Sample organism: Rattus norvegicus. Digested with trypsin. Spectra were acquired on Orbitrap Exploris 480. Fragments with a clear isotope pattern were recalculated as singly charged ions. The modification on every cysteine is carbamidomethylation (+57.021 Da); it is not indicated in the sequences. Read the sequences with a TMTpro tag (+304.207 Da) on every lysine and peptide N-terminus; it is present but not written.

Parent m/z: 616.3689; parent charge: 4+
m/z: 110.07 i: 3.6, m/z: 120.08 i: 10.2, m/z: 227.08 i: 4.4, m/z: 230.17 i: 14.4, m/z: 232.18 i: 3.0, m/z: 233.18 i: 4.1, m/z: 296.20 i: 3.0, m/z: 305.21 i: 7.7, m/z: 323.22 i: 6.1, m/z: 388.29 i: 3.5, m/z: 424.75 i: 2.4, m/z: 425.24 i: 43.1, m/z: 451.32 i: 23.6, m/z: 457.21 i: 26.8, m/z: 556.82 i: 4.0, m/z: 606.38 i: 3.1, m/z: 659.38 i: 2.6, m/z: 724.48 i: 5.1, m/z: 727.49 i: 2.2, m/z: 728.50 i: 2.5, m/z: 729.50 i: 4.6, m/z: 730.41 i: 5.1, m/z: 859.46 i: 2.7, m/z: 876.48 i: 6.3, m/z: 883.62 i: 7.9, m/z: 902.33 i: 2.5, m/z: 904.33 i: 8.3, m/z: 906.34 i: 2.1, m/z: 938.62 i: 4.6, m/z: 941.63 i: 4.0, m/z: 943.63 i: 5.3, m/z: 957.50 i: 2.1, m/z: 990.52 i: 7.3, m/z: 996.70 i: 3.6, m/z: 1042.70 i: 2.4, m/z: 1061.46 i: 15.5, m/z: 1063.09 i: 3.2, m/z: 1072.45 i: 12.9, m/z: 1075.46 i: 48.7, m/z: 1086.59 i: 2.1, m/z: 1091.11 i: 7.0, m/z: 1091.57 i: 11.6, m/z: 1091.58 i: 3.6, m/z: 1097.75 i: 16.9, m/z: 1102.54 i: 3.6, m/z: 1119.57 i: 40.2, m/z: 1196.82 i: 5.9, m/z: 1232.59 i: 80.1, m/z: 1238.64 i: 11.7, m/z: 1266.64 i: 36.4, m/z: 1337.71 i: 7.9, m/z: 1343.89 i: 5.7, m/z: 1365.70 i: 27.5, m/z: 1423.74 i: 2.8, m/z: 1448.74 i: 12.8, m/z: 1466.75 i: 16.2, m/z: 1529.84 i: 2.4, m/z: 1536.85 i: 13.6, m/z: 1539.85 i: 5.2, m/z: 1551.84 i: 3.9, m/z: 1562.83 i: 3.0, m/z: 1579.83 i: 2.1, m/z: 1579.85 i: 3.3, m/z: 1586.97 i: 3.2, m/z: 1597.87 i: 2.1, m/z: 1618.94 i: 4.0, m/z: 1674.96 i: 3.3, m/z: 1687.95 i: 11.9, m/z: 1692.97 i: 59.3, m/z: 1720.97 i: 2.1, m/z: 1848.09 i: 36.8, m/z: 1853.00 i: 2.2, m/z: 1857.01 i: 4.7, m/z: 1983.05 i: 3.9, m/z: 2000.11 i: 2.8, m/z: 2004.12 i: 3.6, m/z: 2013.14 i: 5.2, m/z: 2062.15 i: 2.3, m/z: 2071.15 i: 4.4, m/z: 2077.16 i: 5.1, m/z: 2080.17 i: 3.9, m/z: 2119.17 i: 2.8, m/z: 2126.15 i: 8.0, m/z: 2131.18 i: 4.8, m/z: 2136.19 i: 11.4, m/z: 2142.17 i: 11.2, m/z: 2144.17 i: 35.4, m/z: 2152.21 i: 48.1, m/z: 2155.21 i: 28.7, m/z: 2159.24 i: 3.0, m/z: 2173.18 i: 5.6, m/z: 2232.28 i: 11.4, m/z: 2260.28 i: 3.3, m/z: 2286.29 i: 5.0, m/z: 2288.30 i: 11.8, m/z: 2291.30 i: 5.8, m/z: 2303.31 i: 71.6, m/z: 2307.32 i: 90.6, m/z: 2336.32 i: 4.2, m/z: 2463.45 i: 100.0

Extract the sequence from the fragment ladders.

With a charge of 4+, the precursor at m/z 616.3689 amounts to 2461.446 Da as a neutral molecule.

From the C-terminus, the y series, with water plus one proton (19.018) as its origin:
y1 451.32: +432.30 = K(+304.21)
y2 883.62: +432.30 = K(+304.21)
y3 996.70: +113.08 = L/I
y4 1097.75: +101.05 = T
y5 1196.82: +99.07 = V
y6 1343.89: +147.07 = F
y8 1586.97: +243.08 = a mass that would fit D + Q, or E + N
Final y -> MH+: 875.48 = a gap (residues unknown)

b series, read from the N-terminus, starting from a proton (1.007):
b 876.48: +875.47 = a gap (residues unknown)
b 990.52: +114.04 = N
b 1119.57: +129.05 = E
b 1266.64: +147.07 = F
b 1365.70: +99.06 = V
b 1466.75: +101.05 = T
b 1579.83: +113.08 = L/I
The last b ion falls 864.61 short of MH+ minus water, which corresponds to a mass that would fit K(+304.21) + K(+304.21)

What the steps support is {875.47}NEFVTLKK; they leave the rest open. L is written for L/I.

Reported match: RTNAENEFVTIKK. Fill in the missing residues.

875.47 Da is [TMTpro]-RTNAE, whose residues add up to 875.479.
Total: 2461.447 Da calculated, 2461.446 Da from the precursor.

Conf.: 99%
Ion assignments: 451.32 y1+, 883.62 y2+, 996.70 y3+, 1097.75 y4+, 1196.82 y5+, 1343.89 y6+, 1586.97 y8+, 876.48 b5+, 990.52 b6+, 1119.57 b7+, 1266.64 b8+, 1365.70 b9+, 1466.75 b10+, 1579.83 b11+, 659.38 b3-NH3+, 730.41 b4-NH3+, 859.46 b5-NH3+, 1102.54 b7-NH3+, 1448.74 b10-H2O+, 1091.57 a7+, 1238.64 a8+, 1337.71 a9+, 1551.84 a11+, 120.08 F immonium, 305.21 intact tag